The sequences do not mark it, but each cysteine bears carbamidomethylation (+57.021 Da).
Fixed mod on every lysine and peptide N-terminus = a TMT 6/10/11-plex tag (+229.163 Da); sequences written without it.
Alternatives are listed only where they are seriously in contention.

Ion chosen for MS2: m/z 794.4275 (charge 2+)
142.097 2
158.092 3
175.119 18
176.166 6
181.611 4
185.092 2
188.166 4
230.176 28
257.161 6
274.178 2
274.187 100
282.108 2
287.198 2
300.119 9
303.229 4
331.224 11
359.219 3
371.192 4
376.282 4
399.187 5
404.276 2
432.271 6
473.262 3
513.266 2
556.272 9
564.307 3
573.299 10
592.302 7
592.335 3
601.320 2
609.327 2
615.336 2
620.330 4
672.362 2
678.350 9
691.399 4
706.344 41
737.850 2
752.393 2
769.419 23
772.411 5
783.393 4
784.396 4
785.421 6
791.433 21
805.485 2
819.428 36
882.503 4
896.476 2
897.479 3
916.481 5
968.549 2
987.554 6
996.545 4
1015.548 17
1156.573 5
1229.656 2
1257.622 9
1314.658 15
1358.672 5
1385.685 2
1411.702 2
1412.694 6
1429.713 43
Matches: {"TTCNIPVPSDVR": "99%"}
PTMs: only the fixed ones; Elemental formula: C64[13C]4H115N18[15N]O22S; Calculated mass: 1586.8289 Da; Backbone bonds with an ion: 9 of 11; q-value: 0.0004; Protein: Phosphoglycerate kinase (pgk, Q8XD03); Protein positions: 247-258; Measured neutral mass: 1586.840 Da
Fragment matches: 175.119 = y1, 274.187 = y2, 573.299 = y5, 672.362 = y6, 769.419 = y7, 882.503 = y8, 996.545 = y9, 1156.573 = y10, 1257.622 = y11, 331.224 = b1, 432.271 = b2, 592.302 = b3, 706.344 = b4, 819.428 = b5, 916.481 = b6, 1015.548 = b7, 1314.658 = b10, 158.092 = y1-NH3, 257.161 = y2-NH3, 556.272 = y5-NH3, 752.393 = y7-NH3, 303.229 = a1, 404.276 = a2, 564.307 = a3, 791.433 = a5, 987.554 = a7, 785.421 = precursor-H2O++, 185.092 = int. PS, 282.108 = int. PSD-H2O, 300.119 = int. PSD, 399.187 = int. VPSD

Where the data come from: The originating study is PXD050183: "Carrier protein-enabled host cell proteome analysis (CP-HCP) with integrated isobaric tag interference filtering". Organism: Escherichia coli. Experimental condition: strain: DH5-alpha; material: cell lysate digest; medium: LB broth. Proteins were cut into peptides with trypsin. These are HCD spectra acquired on Orbitrap Fusion.